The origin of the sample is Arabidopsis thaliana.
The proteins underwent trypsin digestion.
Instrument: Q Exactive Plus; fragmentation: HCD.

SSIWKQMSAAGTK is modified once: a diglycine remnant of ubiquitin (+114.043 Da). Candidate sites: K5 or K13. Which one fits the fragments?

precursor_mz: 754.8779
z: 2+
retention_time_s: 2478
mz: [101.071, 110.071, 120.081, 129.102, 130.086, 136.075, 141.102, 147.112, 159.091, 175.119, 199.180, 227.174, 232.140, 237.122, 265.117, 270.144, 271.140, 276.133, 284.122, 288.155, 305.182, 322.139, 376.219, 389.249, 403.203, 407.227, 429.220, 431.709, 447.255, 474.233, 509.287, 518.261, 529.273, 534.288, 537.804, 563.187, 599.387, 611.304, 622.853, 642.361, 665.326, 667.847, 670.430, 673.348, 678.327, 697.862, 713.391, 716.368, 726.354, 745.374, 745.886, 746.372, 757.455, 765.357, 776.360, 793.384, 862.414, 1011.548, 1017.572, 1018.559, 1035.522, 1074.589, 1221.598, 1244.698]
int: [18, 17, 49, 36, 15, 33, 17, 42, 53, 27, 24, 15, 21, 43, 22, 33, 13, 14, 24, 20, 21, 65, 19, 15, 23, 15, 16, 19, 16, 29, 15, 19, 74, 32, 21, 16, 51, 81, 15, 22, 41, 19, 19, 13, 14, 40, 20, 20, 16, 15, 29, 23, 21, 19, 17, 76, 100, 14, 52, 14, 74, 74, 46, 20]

y1 at 147.112, y7 at 665.326 and y8 at 793.384 can be matched with the modification on K5, but not with it on K13. The modification resides on K5; written in full, SSIWK(+114.04)QMSAAGTK.

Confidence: almost certain, 99%
Peak labels: 101.071 -> imm Q, 129.102 -> y1-18, 130.086 -> y1-17, 147.112 -> y1, 159.091 -> imm W, 270.144 -> b3-18, 288.155 -> b3, 305.182 -> y3, 376.219 -> y4, 447.255 -> y5, 474.233 -> b4, 518.261 -> y9^2, 534.288 -> y6, 611.304 -> y10^2, 665.326 -> y7, 667.847 -> y11^2, 716.368 -> b5, 776.360 -> y8-17, 793.384 -> y8, 1035.522 -> y9, 1221.598 -> y10